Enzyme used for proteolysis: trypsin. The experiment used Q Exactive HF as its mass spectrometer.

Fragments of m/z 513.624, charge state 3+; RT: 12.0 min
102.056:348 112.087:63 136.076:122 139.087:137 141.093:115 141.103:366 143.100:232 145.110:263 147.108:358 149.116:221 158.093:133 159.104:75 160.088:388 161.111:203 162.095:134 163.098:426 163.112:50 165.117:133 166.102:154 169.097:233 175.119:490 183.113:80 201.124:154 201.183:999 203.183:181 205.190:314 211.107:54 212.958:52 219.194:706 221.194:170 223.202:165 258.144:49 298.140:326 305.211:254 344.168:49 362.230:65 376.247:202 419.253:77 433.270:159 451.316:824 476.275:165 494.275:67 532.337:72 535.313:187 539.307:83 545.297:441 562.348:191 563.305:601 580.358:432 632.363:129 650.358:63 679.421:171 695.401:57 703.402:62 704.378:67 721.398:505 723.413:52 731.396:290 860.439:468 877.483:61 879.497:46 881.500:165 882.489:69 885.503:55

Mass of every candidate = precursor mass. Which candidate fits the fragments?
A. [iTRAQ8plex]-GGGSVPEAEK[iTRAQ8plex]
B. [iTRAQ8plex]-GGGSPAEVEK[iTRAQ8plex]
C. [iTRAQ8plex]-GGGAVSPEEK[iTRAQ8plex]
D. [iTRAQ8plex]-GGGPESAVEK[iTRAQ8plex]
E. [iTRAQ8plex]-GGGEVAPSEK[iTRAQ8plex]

The answer is B. Counting the matched b and y ions gives 7 for A, 10 for B, 5 for C, 7 for D and 6 for E.

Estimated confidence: 0.99
Peak assignments:
  102.06 imm(E)
  298.14 PAE internal
  305.21 cleaved tag
  362.23 b1
  419.25 b2
  451.32 y1
  476.28 b3
  535.31 a4
  545.30 b4-H2O
  562.35 y2-H2O
  563.31 b4
  580.36 y2
  679.42 y3
  703.40 a6
  731.40 b6
  860.44 b7
  879.50 y5